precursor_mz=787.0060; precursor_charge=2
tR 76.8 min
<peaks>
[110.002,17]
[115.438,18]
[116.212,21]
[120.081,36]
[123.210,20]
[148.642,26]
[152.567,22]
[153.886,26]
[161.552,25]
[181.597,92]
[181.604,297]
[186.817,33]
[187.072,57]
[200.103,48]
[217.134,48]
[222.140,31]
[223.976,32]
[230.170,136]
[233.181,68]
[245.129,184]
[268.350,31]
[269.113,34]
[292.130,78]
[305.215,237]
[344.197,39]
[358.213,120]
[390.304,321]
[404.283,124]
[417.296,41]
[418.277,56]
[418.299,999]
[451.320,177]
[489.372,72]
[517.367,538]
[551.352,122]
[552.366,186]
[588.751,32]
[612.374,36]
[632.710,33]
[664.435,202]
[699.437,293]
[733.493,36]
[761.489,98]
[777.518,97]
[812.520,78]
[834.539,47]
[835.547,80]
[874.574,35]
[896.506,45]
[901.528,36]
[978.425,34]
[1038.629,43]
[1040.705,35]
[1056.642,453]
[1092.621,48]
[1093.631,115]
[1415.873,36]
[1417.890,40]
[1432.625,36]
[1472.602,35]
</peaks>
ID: [TMTpro]-LVPFIFTK[TMTpro]
P(correct): 99%
Modifications: a TMTpro tag on the N-terminus and a TMTpro tag on K8
Molecular formula: C66[13C]14H127N11[15N]4O16
Mass error: +2.4 ppm
Explained intensity: 62%
Cleavages seen: 6 of 7
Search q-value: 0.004
Taxon: Mus musculus
Stretches of unproven order: P3-F4
Fragment annotation: 120.08: imm. F, 217.13: int PF-CO, 245.13: int PF, 305.22: intact tag, 344.20: int VPF, 358.21: int PFI, 390.30: a1+, 418.30: b1+, 451.32: y1+, 489.37: a2+, 517.37: b2+, 552.37: y2+, 699.44: y3+, 733.49: a4+, 761.49: b4+, 812.52: y4+, 874.57: b5+, 1038.63: y6-H2O+, 1056.64: y6+

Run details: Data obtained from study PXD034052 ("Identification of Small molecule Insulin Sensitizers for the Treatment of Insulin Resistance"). Material from Mus musculus was analysed. Sample conditions: multiplex: pooled TMTpro-16plex channels of mixed experimental conditions. Digestion protease: trypsin. Acquisition details: instrument Orbitrap Eclipse, fragmentation HCD.